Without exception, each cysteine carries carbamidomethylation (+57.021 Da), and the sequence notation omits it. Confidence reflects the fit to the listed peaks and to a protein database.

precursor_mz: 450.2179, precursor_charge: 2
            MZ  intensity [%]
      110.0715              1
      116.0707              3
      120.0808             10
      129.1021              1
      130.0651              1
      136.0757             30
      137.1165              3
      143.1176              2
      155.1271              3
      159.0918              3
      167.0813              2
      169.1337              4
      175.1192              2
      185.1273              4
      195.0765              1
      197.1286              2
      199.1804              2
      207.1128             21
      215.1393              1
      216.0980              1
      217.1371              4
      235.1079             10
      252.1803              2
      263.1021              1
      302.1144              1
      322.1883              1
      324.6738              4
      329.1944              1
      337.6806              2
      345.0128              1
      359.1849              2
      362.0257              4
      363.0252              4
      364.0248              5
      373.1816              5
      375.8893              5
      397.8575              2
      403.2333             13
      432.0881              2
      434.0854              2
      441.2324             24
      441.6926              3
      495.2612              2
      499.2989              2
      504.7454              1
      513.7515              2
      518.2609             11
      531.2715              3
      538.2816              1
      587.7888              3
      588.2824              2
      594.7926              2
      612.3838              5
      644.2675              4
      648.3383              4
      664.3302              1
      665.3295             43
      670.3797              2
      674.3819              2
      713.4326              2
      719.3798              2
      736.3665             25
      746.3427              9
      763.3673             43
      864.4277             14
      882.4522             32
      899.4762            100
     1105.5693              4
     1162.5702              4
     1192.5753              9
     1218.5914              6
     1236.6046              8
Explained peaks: 185.1273 -> y1 +R[Label:13C(6)15N(4)] | 403.2333 -> y3 +FA | 518.2609 -> y4 +D | 665.3295 -> y5 +F | 736.3665 -> y6 +A | 235.1079 -> b2 +YA | 644.2675 -> b5 +FDF | 207.1128 -> a2 | 120.0808 -> immonium F | 136.0757 -> immonium Y
Best hit: YAFDFAR[Label:13C(6)15N(4)], probability 99%
Modifications: a heavy SILAC label on R7 | Chemical formula: C37[13C]6H56N6[15N]4O11 | Mass error: -0.0 ppm | Matched intensity: 32% | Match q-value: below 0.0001 | Measured neutral mass: 898.421 Da | Stretches of unproven order: none

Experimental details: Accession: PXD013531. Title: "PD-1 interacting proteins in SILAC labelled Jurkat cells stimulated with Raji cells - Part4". Source organism: Homo sapiens. Conditions of this sample: strain: Jurkat T cells with heavy-labelled Raji B cells; material: PD-1-OST affinity-purified complexes from cell lysate; extract: Strep-Tactin affinity purification. The peptides result from digestion with trypsin. The experiment used Orbitrap Fusion Lumos as its mass spectrometer. Fragment peaks have been charge-reduced to 1+ wherever their charge could be determined.